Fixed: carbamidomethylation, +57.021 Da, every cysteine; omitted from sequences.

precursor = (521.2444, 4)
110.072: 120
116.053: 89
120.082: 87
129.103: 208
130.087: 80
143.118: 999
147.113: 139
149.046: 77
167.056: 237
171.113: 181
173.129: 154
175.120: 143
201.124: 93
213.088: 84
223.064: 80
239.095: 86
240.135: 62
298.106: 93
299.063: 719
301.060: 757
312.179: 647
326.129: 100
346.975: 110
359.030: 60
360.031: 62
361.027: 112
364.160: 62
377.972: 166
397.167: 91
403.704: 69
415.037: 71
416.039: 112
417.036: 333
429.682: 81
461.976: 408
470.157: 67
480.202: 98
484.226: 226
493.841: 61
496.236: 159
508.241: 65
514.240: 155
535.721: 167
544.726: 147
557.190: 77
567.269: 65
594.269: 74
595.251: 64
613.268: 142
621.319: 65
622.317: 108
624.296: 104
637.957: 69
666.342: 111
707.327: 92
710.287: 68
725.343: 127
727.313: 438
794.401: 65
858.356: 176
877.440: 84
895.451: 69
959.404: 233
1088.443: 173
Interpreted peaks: 143.118 = a_2, 312.179 = y_2, 727.313 = y_6, 959.404 = y_8, 484.226 = y_4, 171.113 = b_2, 858.356 = y_7, 1088.443 = y_9, 535.721 = y_9-H2O++, 496.236 = b_5, 173.129 = int. TV-CO, 544.726 = y_9++, 175.120 = y_1, 613.268 = y_5, 110.072 = imm. H, 666.342 = b_7, 326.129 = int. MGH, 480.202 = y_8++, 201.124 = int. TV, 397.167 = int. MGHA, 877.440 = b_9-H2O, 429.682 = y_7++, 594.269 = y_10++, 895.451 = b_9, 637.957 = y_17+++, 710.287 = y_6-NH3, 567.269 = b_6, 794.401 = b_8, 364.160 = y_6++
Best candidate: GIMGHAVQTVETMNEGDHR (prob. 99%)
Modified residues: none
Chemical formula: C84H136N28O30S2
Monoisotopic mass: 2080.9419 Da
Mass error: +3.2 ppm
Matched intensity: 50%
From protein: Gem-associated protein 6 (GEMIN6, Q8WXD5)
Position in protein: 59-77
Neutral mass: 2080.948 Da

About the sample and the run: In terms of species, the sample is from Homo sapiens. For these spectra the fragmentation method was HCD.